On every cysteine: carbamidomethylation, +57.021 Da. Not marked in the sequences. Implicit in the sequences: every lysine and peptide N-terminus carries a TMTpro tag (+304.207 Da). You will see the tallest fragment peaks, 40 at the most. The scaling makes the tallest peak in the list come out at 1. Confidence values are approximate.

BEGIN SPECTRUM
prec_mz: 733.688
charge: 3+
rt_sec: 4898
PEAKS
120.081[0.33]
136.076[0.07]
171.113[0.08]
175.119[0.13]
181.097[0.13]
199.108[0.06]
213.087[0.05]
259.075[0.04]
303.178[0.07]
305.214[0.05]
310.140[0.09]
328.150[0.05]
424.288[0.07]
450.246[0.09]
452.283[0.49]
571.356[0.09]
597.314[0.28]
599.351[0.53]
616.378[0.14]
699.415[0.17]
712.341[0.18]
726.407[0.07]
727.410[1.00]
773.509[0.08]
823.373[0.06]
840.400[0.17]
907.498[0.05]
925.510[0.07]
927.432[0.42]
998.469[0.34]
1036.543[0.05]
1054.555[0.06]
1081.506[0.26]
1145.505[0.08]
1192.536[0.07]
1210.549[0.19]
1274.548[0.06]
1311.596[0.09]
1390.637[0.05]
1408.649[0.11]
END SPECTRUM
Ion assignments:
imm(F)	120.081
PT-28 internal	171.113
y1	175.119
PT-18 internal	181.097
PT internal	199.108
y2	303.178
cleaved tag	305.214
PTE-18 internal	310.140
PTE internal	328.150
a1	424.288
y3	450.246
b1	452.283
a2	571.356
y4	597.314
b2	599.351
a3	699.415
y5	712.341
b3	727.410
y6-17	823.373
y6	840.400
b5-18	907.498
b5	925.510
y7	927.432
y8	998.469
b6-18	1036.543
b6	1054.555
y9-64	1081.506
y9	1145.505
y10-64	1210.549
y10	1274.548
y11-64	1311.596
y12-64	1408.649
Proposed peptides:
#1 FFQPTEM[Oxidation]ASQDFFQR - firm, 99%
Mods: oxidation on M7
Calculated monoisotopic mass: 2198.0427 Da
Explained intensity: 91%
Cleavages seen: 13 of 14
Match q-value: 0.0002
Protein's organism: Rattus norvegicus
Neutral mass: 2198.042 Da

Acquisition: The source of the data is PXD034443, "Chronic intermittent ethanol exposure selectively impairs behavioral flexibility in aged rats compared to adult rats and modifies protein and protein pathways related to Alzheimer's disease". This sample is of Rattus norvegicus origin. Enzymatic digestion was performed using trypsin. Instrument of acquisition: Q Exactive HF.